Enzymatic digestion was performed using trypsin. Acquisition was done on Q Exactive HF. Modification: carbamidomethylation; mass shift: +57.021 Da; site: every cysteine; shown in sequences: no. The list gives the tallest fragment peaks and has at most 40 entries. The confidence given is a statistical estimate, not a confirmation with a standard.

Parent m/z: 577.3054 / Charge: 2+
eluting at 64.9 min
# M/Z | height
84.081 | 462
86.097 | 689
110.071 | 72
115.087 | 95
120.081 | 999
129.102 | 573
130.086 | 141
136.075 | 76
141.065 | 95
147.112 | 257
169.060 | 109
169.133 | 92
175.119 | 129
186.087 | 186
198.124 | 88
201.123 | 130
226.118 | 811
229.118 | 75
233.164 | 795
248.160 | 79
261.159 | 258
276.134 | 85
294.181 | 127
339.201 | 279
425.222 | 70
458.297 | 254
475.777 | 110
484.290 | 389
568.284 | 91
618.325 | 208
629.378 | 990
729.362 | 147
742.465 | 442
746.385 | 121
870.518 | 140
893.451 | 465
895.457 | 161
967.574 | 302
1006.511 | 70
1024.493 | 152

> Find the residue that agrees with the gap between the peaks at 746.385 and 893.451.
A gap of 147.066 fits phenylalanine (F), residue mass 147.068.

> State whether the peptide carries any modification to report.
No, nothing to report.

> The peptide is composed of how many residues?
Peptide length = 9 residues.

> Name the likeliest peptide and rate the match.
FLFQCPITK
Reliability: firm, 99%

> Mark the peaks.
84.081 K-NH3 immonium | 86.097 L/I immonium | 120.081 F immonium | 129.102 y1-H2O+ | 130.086 y1-NH3+ | 147.112 y1+ | 233.164 a2+ | 248.160 y2+ | 261.159 b2+ | 276.134 internal FQ | 458.297 y4+ | 618.325 y5+ | 729.362 y6-NH3+ | 746.385 y6+ | 893.451 y7+

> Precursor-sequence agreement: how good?
Computed m/z 577.3074, giving -3.4 ppm error.

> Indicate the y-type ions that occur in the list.
y1, y2, y4, y5, y6 and y7.

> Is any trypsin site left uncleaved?
No, none.

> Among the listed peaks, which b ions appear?
b2.